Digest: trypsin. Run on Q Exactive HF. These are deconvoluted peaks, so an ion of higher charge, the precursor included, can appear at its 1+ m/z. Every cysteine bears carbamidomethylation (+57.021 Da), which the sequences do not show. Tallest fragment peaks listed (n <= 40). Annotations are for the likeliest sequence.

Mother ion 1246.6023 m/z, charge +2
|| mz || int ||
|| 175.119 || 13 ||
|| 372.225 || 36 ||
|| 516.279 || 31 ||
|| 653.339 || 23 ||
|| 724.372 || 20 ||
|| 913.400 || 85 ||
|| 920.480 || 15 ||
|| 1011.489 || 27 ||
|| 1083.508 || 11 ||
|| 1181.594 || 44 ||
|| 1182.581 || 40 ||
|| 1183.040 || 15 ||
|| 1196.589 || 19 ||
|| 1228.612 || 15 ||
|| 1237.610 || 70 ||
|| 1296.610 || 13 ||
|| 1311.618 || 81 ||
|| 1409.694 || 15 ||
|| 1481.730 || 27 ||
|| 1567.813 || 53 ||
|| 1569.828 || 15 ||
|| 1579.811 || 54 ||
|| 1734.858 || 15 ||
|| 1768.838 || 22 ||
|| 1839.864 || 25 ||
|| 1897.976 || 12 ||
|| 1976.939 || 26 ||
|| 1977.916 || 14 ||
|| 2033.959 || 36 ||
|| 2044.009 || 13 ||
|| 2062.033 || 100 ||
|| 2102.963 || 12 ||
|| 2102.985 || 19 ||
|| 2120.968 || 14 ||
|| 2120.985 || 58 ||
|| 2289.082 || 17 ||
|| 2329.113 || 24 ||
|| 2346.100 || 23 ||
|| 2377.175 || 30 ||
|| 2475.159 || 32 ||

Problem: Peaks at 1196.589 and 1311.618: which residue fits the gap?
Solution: A residue mass of 115.027, that of aspartate (D), matches the observed gap of 115.029.

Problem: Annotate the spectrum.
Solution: 372.225 (y4) | 516.279 (y6) | 653.339 (y7) | 724.372 (y8) | 913.400 (b9) | 1011.489 (y11) | 1083.508 (b11) | 1181.594 (y13) | 1196.589 (b12) | 1237.610 (prec-H2O^2+) | 1296.610 (y14) | 1311.618 (b13) | 1409.694 (y15) | 1481.730 (b15) | 1579.811 (y17) | 1768.838 (b18) | 1839.864 (b19) | 1976.939 (b20) | 2033.959 (b21) | 2044.009 (y22-H2O) | 2062.033 (y22) | 2102.963 (b22-H2O) | 2120.985 (b22) | 2289.082 (b24) | 2346.100 (b25) | 2377.175 (y25)

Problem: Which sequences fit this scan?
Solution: DVTDGRGPDAVIDAVGTEAHGSPAGK
Conf.: firm
Other candidates: none close

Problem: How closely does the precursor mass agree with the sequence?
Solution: Theory gives m/z 1246.6042; the error is then -1.5 ppm.

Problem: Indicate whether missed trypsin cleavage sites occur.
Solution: No cut occurred after R6, so the count is 1.

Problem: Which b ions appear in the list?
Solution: b9, b11, b12, b13, b15, b18, b19, b20, b21, b22, b24 and b25.

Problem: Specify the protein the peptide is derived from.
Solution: Formaldehyde dismutase (fdm1, A0ABY3YVS7), residues 244 to 269.